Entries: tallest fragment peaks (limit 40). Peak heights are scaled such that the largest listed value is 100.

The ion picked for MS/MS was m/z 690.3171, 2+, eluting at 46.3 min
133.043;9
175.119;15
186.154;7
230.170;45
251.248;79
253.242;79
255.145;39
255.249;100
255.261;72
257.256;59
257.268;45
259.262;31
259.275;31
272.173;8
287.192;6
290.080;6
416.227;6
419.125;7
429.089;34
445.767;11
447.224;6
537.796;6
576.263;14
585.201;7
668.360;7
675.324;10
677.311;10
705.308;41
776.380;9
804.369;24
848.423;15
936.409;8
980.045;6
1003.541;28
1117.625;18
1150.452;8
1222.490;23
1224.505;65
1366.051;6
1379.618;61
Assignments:
- 175.119: y1 +R
- 272.173: y2 +P
- 416.227: y4 +GS
- 675.324: y6 +VC[Carbamidomethyl]
- 287.192: b1 +[TMT6plex]-G
- 447.224: b2 +C[Carbamidomethyl]
- 576.263: b3 +E
- 705.308: b4 +E
- 804.369: b5 +V
- 255.145: y2-NH3
- 677.311: a4
- 776.380: a5
- 1379.618: p
- 133.043: imm. C(cam)
- 230.170: intact tag
Rank 1: [TMT6plex]-GC[Carbamidomethyl]EEVC[Carbamidomethyl]GSPR, very strong, 99%
Modified residues: a TMT 6/10/11-plex tag on the N-terminus, carbamidomethylation on C2 and carbamidomethylation on C6; Chemical formula: C51[13C]4H91N16[15N]O20S2; Calculated mass: 1378.6172 Da; Intensity explained: 28%; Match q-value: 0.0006; Order not shown by the fragments: G7-S8

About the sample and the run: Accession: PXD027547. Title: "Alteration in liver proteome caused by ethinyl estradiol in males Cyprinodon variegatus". Derived from Cyprinodon variegatus. Experimental condition: run type: fraction series; material: liver; sex: male; TMT mix: 5 ethinyl estradiol 100 ng/L pools and 5 solvent control (DMSO) pools; time: 7 days exposure. The proteins had been digested by trypsin. The instrument was LTQ Orbitrap Elite.